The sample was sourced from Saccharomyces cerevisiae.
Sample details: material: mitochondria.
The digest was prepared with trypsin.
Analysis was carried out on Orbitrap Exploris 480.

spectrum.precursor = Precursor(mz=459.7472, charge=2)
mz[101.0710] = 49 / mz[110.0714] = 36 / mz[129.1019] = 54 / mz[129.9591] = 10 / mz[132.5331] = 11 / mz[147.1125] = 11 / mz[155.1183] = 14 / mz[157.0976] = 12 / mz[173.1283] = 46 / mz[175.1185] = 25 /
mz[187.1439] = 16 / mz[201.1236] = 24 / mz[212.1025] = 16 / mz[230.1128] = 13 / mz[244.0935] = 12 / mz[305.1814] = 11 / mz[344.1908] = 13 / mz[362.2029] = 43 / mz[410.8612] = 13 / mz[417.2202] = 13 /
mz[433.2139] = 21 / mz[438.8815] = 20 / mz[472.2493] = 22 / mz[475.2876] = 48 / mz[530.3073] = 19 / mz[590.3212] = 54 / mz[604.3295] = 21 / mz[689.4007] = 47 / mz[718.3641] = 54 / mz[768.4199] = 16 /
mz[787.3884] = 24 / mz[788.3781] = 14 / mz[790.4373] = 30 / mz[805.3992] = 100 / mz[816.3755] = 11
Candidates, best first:
1) LSNELGTGK, probability 99%
Chemical formula: C38H67N11O15 | Theoretical neutral mass: 917.4818 Da | Intensity explained: 45% | Bonds covered: 7 of 8 | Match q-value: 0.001 | Protein: Putative COX1/OXI3 intron 1 protein (AI1, P03875) | Protein positions: 296-304 | Protein's organism: Saccharomyces cerevisiae
Peaks accounted for: 129.10 y1-18 | 147.11 y1 | 173.13 a2 | 201.12 b2 | 244.09 int(NE) | 305.18 y3 | 344.19 y4-18 | 362.20 y4 | 475.29 y5 | 604.33 y6 | 787.39 y8-18 | 788.38 y8-17 | 805.40 y8